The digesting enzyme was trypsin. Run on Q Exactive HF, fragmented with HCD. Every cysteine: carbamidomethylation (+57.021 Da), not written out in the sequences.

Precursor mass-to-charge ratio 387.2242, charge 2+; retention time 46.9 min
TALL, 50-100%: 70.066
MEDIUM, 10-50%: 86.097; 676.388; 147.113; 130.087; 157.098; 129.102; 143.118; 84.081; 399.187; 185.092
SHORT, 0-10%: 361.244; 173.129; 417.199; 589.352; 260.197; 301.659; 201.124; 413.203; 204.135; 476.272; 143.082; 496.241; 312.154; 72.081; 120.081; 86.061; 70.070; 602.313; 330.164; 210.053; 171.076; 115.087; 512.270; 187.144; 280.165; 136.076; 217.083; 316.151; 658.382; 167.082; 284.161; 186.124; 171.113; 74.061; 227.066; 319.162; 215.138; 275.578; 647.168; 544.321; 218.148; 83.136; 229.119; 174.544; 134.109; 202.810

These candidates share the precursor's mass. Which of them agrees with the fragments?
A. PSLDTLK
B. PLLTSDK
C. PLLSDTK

Answer: A

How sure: 98%
Peak labels: y1 (147.11); y2 (260.20); y3 (361.24); y4 (476.27); y5 (589.35); y6 (676.39); b2 (185.09); b4 (413.20); y1-H2O (129.10); y1-NH3 (130.09); y6-H2O (658.38); b2-H2O (167.08); b3-H2O (280.17); b5-H2O (496.24); a2 (157.10); internal SL-CO (173.13); internal TL-CO (187.14); internal SL (201.12); internal TL (215.14); internal DT (217.08); internal LD (229.12); internal LDT-H2O (312.15); internal SLD (316.15); internal LDT (330.16); internal SLDT (417.20); imm. P (70.07); imm. T (74.06); imm. K-NH3 (84.08); imm. L/I (86.10)